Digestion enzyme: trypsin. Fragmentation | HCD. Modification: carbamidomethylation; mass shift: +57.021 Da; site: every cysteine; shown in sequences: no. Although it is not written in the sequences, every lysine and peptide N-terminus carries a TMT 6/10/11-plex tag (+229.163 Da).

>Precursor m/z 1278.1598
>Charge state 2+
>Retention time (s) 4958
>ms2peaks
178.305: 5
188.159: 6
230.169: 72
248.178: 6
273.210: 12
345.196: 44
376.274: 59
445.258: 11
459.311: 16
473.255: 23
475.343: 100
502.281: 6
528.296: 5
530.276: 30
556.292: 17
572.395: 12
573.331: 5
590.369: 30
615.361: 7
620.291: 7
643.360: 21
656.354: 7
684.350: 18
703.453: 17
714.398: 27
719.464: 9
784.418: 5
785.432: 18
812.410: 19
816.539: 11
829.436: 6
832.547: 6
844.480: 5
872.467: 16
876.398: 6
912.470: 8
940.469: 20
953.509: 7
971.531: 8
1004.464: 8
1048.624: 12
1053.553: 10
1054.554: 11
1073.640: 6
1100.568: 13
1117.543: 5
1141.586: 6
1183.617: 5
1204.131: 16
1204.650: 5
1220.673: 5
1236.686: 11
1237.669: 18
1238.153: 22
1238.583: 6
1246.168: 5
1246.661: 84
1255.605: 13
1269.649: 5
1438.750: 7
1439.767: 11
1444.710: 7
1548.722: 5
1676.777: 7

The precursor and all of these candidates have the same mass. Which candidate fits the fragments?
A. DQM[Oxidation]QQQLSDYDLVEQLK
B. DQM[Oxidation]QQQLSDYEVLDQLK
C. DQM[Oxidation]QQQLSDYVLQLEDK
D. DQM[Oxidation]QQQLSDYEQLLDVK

Option D.

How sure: firm
Annotated peaks: 475.343 = y2, 230.169 = tag ion, 376.274 = y1, 345.196 = b1, 590.369 = y3, 473.255 = b2, 940.469 = b6-CH4SO, 812.410 = b5-CH4SO, 684.350 = b4-CH4SO, 703.453 = y4, 556.292 = b3-CH4SO, 1255.605 = b9-CH4SO, 445.258 = a2, 1054.554 = b7-CH4SO M+1, 816.539 = y5, 1236.686 = y8, 1053.553 = b7-CH4SO, 1004.464 = b6, 620.291 = b3, 1438.750 = y10, 1073.640 = y7, 876.398 = b5, 1117.543 = b7, 1269.649 = precursor-NH3 2+